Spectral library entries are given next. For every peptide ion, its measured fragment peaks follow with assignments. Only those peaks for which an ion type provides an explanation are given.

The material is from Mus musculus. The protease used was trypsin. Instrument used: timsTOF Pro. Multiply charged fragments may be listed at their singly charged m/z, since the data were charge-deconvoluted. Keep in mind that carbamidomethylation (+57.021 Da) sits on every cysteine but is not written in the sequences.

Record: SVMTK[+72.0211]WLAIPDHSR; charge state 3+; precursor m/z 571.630
318.145 14 b(3)
387.203 21 internal K[+72.0211]W
399.212 59 y(3)
419.194 14 b(4)
465.916 50 y(11)^3
488.246 26 internal TK[+72.0211]W
509.597 83 y(12)^3
542.617 45 y(13)^3
611.288 611 y(5)
619.294 25 internal MTK[+72.0211]W
619.314 28 b(5)
724.373 82 y(6)
769.877 20 b(13)^2
787.384 18 b(6)-H2O
795.405 138 y(7)
805.380 17 b(6)
900.457 27 b(7)-H2O
908.496 85 y(8)
918.479 17 b(7)
989.498 58 b(8)
1094.567 75 y(9)
1395.740 176 y(11)
1526.778 999 y(12)
Conf.: 0.85

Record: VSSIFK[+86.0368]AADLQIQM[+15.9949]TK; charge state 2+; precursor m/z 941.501
387.222 28 b(4)
523.250 38 y(4)
532.281 21 y(9)^2
534.285 19 b(5)
636.337 17 y(5)
735.397 16 b(13)-H2O^2
748.419 75 b(6)
764.395 70 y(6)
848.442 22 y(14)^2
868.437 37 b(15)^2
992.509 48 y(8)
1063.541 96 y(9)
1118.622 24 b(10)
1134.583 116 y(10)
1348.709 28 y(11)
1881.982 999 precursor
Conf.: 0.90